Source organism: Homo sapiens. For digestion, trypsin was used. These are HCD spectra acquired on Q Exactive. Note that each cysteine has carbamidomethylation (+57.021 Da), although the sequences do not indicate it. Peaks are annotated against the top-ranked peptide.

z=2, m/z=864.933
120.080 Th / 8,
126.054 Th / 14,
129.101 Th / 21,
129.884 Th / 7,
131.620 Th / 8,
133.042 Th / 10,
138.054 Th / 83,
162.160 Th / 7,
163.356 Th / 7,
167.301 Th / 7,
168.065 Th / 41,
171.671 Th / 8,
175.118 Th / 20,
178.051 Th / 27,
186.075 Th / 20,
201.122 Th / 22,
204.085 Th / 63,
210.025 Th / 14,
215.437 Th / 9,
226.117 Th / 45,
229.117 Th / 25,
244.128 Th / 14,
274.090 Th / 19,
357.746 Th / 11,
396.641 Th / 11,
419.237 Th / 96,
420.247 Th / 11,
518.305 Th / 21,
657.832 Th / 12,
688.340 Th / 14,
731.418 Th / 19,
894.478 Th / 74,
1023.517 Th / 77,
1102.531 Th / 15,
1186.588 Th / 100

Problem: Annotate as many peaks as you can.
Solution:
* 175.118 = y1 +R
* 419.237 = y3 +PF
* 518.305 = y4 +V
* 731.418 = y6 +NV
* 894.478 = y7 +Y
* 1023.517 = y8 +E
* 1186.588 = y9 +Y
* 229.117 = b2 +VE
* 201.122 = a2
* 244.128 = int. DK
* 120.080 = imm(F)

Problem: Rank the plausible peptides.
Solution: VEADKYEYNVVPFR
Confidence: 99%

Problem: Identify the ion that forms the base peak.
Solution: Peak at m/z 1186.588, assigned y9: the last 9 residues (YEYNVVPFR), charge 1+.

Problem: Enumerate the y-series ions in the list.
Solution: y1, y3, y4, y6, y7, y8 and y9.

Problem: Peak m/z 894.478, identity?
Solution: m/z 894.478 corresponds to y7, i.e. the last 7 residues (YNVVPFR), charge 1+.